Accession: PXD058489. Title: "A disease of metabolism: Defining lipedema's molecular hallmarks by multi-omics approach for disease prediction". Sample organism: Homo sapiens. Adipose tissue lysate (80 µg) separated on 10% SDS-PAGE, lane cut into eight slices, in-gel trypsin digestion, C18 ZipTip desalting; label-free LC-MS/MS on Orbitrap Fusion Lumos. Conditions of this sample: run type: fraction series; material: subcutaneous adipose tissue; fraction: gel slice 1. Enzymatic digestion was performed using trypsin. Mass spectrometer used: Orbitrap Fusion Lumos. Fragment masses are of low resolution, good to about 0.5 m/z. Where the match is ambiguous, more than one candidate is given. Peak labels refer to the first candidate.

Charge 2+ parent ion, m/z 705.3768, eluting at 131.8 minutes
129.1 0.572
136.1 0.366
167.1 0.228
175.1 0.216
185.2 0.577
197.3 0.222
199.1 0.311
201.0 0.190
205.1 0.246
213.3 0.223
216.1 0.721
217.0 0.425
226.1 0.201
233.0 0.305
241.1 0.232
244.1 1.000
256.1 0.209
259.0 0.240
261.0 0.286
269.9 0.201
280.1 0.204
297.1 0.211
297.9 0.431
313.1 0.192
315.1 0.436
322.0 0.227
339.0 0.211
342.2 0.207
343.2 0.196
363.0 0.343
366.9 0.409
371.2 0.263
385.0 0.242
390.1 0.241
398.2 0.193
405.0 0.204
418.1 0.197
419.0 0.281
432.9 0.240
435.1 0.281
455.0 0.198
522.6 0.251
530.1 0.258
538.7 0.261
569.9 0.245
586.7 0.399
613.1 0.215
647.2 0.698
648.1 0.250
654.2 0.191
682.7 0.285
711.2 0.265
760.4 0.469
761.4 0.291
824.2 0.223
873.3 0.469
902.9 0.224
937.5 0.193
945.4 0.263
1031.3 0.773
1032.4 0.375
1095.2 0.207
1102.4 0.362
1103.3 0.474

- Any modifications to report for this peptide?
  Yes, report oxidation on M11.

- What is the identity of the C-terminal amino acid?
  Arginine, written R.

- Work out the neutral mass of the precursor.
  With 1.00728 as the proton mass, (m/z − 1.00728) × 2 = 1408.739 Da.

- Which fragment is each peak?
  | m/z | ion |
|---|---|
| 136.1 | imm(Y) |
| 175.1 | y1 |
| 216.1 | a2 |
| 226.1 | b2-H2O |
| 244.1 | b2 |
| 297.1 | b3-H2O |
| 315.1 | b3 |
| 322.0 | y2 |
| 385.0 | b4-NH3 |
| 435.1 | y3 |
| 455.0 | b5-H2O |
| 711.2 | y5 |
| 824.2 | y6 |
| 937.5 | y7 |

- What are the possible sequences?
  NEASALLYLLM[Oxidation]R [high]

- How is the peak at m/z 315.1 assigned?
  You are looking at b3 at m/z 315.1, which corresponds to the first 3 residues (NEA), charge 1+.

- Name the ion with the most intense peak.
  m/z 244.1 is identified as b2, representing the first 2 residues (NE), charge 1+.